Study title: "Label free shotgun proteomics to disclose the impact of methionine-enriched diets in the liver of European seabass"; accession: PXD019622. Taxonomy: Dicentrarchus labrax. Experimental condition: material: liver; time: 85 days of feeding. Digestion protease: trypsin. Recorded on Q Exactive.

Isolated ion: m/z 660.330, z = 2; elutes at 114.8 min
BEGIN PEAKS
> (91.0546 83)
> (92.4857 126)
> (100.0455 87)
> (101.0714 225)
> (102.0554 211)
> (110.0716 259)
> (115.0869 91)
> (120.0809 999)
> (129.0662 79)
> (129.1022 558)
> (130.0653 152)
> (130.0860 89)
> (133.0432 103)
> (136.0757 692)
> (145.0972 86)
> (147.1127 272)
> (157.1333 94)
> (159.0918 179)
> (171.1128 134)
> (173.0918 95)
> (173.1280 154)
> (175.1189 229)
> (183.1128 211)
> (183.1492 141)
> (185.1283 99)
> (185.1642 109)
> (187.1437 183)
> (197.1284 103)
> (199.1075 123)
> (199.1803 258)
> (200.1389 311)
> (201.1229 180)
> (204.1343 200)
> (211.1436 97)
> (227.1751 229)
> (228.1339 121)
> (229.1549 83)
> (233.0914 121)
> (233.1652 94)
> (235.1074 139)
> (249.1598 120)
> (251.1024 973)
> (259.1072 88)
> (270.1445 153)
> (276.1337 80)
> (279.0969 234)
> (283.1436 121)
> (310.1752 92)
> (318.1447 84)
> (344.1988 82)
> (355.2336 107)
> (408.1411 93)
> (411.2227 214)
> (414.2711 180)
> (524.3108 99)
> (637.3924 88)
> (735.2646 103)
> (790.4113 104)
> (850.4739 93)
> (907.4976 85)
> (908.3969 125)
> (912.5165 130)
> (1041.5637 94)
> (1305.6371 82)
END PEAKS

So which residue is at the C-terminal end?
Lysine [K].

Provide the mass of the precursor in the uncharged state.
The calculation (m/z − 1.00728) × 2 returns 1318.645 Da.

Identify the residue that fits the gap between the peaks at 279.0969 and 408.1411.
The step is 129.0442; glutamate (E) has residue mass 129.0426 and matches it.

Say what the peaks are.
Q immonium 101.07
E immonium 102.06
F immonium 120.08
y1-H2O 129.10
y1-NH3 130.09
Y immonium 136.08
y1 147.11
a2 251.10
b2 279.10
y2 310.18
internal QIL 355.23
b3 408.14
y3 411.22
y4 524.31
y5 637.39
y7 912.52
y8 1041.56

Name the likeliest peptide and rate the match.
DYEFQILTYK
Est. probability: 0.99
Other contenders: nothing close

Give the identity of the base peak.
m/z 120.0809 represents F immonium, namely the immonium ion of phenylalanine.

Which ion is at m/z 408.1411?
Ion b3 is the peak at m/z 408.1411: the first 3 residues (DYE), charge 1+.

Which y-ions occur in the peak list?
y1, y2, y3, y4, y5, y7 and y8.

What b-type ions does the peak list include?
b2 and b3.